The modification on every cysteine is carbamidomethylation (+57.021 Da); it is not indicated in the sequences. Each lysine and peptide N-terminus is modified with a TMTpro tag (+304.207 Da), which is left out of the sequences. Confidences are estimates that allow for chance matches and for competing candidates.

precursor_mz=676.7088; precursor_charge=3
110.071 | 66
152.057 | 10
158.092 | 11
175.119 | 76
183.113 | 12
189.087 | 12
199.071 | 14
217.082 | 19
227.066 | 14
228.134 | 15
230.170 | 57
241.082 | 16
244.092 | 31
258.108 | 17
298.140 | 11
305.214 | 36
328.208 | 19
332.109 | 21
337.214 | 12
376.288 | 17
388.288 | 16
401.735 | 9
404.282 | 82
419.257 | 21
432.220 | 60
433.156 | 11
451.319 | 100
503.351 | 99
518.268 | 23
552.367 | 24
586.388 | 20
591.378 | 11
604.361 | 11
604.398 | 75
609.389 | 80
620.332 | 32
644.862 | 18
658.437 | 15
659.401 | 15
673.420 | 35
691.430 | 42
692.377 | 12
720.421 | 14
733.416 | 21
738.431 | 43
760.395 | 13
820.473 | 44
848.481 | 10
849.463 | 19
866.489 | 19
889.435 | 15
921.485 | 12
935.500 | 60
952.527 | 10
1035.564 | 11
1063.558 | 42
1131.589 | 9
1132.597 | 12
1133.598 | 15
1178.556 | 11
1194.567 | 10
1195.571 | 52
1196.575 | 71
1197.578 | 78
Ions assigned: {"451.32": "y1 +K", "552.37": "y2 +T", "609.39": "y3 +G", "738.43": "y4 +E", "866.49": "y5 +Q", "404.28": "b1 +V", "503.35": "b2 +V", "604.40": "b3 +T", "691.43": "b4 +S", "820.47": "b5 +E", "935.50": "b6 +D", "1063.56": "b7 +Q", "591.38": "y3-H2O", "720.42": "y4-H2O", "848.48": "y5-H2O", "849.46": "y5-NH3", "586.39": "b3-H2O", "673.42": "b4-H2O", "376.29": "a1", "1035.56": "a7", "189.09": "int TS", "199.07": "int SE-H2O", "217.08": "int SE", "228.13": "int QV", "244.09": "int DQ", "258.11": "int QE", "332.11": "int SED", "433.16": "int TSED", "305.21": "tag ion"}
Assignment: VVTSEDQVQEGTK, firm, 99%
PTMs: only the fixed ones; Chemical formula: C74[13C]14H148N18[15N]4O31; Calculated mass: 2027.1032 Da; Precursor mass error: +0.7 ppm; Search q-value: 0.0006; From protein: Cytoskeleton-associated protein 2 (CKAP2, Q8WWK9); Position in protein: 58-70; Precursor neutral mass: 2027.105 Da

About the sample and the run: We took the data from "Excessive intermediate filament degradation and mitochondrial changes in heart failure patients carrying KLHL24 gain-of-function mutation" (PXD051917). The sample derives from Homo sapiens. The digestion used trypsin. Acquisition: HCD on Orbitrap Exploris 480.